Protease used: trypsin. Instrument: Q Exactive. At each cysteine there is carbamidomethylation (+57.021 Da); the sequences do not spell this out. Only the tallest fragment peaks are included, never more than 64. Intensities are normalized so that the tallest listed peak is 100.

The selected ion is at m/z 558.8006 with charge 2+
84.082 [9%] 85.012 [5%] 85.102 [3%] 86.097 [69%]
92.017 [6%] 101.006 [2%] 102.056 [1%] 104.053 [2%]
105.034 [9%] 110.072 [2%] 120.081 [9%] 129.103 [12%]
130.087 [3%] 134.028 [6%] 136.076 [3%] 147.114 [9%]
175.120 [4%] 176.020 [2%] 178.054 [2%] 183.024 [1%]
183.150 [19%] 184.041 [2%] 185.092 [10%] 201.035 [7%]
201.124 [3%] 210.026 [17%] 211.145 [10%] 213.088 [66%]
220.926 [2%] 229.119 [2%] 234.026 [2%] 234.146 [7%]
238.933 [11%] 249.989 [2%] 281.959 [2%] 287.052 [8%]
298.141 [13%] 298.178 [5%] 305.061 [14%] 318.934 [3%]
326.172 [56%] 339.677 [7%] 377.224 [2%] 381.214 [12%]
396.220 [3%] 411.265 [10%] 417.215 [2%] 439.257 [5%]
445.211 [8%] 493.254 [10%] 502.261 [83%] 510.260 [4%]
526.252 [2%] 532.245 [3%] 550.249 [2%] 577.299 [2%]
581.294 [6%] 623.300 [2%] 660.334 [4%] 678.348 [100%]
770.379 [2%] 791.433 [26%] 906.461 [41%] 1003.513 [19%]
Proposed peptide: LPDLPAEFSK
Estimated confidence: 99%
PTMs: none
Molecular formula: C52H81N11O16
Monoisotopic mass: 1115.5863 Da
Cleavages seen: 9 of 9
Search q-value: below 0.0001
Precursor neutral mass: 1115.587 Da
Peak annotations:
* 84.082 = immonium K-NH3
* 86.097 = immonium L/I
* 102.056 = immonium E
* 120.081 = immonium F
* 129.103 = y1-H2O
* 130.087 = y1-NH3
* 147.114 = y1
* 183.150 = a2
* 185.092 = internal-PD-CO
* 201.124 = internal-DL-CO
* 211.145 = b2
* 213.088 = internal-PD
* 229.119 = internal-DL
* 234.146 = y2
* 298.141 = internal-PAE
* 298.178 = a3
* 326.172 = b3
* 339.677 = y6^2
* 381.214 = y3
* 396.220 = y7^2
* 411.265 = a4
* 439.257 = b4
* 445.211 = internal-PAEF
* 493.254 = y9-H2O^2
* 502.261 = y9^2
* 510.260 = y4
* 532.245 = internal-PAEFS
* 581.294 = y5
* 660.334 = y6-H2O
* 678.348 = y6
* 791.433 = y7
* 906.461 = y8
* 1003.513 = y9